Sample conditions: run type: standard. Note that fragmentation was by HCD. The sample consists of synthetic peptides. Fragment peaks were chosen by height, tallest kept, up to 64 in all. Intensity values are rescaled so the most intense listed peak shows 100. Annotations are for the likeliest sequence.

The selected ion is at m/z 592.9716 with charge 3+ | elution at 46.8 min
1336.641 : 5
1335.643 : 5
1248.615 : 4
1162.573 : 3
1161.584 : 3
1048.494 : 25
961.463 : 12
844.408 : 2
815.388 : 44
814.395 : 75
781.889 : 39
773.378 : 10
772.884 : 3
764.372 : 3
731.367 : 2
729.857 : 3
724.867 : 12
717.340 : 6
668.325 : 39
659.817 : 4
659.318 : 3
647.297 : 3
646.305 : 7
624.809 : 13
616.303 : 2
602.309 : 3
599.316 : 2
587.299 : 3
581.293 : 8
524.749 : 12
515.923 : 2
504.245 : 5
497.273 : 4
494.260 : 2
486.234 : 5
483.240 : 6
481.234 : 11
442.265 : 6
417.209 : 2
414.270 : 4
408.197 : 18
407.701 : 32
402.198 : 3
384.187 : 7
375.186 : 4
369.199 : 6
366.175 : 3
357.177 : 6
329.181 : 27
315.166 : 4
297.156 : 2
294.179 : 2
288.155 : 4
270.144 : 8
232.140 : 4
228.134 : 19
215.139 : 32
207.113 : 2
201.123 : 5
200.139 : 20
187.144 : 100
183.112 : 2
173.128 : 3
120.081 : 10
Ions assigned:
120.08  imm F
173.13  int. LS-CO
183.11  int. LS-H2O
187.14  a2
200.14  int. LN-CO
201.12  int. LS
215.14  b2
228.13  int. LN
232.14  y2
270.14  int. LSS-H2O
288.16  int. LSS
297.16  int. NLS-H2O
315.17  int. NLS
329.18  b3
369.20  y3
375.19  int. SSIS
402.20  int. NLSS
407.70  y7^2+
414.27  a4
442.27  b4
481.23  y8^2+
483.24  y4
524.75  y9^2+
581.29  y10^2+
587.30  prec-NH3^3+
624.81  y11^2+
646.31  y5
659.32  y12-H2O^2+
659.82  y12-NH3^2+
668.33  y12^2+
717.34  y6
724.87  y13^2+
772.88  y14-H2O^2+
781.89  y14^2+
814.40  y7
961.46  y8
1048.49  y9
1161.58  y10
1248.62  y11
1335.64  y12
1336.64  y12 isotope
Proposed sequence: TLNLSSISFPAYNHGR 0.99
Molecular formula: C79H121N23O24
Observed mass: 1775.893 Da
Order not fixed by the main ion series: T1-L2, G15-R16